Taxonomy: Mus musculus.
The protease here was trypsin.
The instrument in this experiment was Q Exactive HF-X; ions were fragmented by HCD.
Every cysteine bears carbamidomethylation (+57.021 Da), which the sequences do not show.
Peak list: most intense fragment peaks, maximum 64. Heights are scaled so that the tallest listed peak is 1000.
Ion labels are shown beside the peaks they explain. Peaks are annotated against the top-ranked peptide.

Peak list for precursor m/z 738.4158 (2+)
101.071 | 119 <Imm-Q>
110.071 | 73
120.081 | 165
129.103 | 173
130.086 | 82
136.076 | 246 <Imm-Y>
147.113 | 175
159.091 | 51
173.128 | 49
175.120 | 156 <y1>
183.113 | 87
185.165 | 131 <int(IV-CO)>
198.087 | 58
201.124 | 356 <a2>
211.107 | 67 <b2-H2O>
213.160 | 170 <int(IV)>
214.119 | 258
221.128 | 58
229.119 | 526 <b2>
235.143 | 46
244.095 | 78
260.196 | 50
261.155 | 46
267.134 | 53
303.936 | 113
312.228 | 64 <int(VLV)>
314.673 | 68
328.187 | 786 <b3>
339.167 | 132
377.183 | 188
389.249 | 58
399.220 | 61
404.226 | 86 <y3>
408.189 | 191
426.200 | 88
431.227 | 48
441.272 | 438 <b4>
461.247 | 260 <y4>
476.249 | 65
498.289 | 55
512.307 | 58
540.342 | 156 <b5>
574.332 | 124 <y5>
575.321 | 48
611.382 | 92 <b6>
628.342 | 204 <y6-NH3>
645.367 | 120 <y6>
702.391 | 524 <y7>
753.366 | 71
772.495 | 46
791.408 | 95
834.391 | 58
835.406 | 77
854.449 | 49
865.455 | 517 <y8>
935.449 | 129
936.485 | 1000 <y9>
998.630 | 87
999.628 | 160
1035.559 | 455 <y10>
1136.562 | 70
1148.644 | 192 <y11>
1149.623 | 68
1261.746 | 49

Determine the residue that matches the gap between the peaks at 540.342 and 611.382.
A difference of 71.040 is observed; it matches alanine (A), residue mass 71.037.

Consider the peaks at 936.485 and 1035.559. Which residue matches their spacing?
The observed gap, 99.074, agrees with the residue mass of valine (V), 99.068.

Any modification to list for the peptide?
No, nothing to report.

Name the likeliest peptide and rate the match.
DIVLVAYGALGTQR (99%)
Probable co-eluting peptide: VNYVVQEAIVVIK, 2+, precursor 737.44. Ions: 147.11 y1; 214.12 b2; 260.20 y2; 377.18 b3; 476.25 b4; 575.32 b5; 998.63 y9